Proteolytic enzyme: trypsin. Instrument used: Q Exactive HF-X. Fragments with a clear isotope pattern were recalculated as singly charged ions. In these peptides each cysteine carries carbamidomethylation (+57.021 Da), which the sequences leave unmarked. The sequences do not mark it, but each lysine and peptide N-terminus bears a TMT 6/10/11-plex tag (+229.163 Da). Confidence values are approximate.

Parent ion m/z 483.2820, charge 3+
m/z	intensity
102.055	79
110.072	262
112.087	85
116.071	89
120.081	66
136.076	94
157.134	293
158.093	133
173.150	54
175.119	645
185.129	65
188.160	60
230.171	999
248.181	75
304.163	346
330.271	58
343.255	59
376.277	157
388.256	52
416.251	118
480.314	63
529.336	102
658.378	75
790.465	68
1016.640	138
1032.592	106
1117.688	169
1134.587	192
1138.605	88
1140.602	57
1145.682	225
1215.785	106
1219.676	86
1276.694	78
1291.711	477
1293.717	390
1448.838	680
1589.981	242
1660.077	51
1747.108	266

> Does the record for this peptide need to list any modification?
No, there is none to report.

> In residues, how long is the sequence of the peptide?
Residues: 7.

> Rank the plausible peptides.
1) WLEKEER	near certain

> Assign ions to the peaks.
E immonium: 102.055
R-NH3 immonium: 112.087
y_1-NH3+: 158.093
y_1+: 175.119
tag ion: 230.171
y_2+: 304.163
a_1+: 388.256
b_1+: 416.251
b_2+: 529.336
b_3+: 658.378
y_4+: 790.465
y_6+: 1032.592

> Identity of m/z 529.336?
m/z 529.336 = b_2+; the first 2 residues (WL), charge 1+.

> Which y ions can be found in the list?
y1, y2, y4 and y6.

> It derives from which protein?
Focal adhesion kinase 1 (PTK2, Q05397), residues 825 to 831.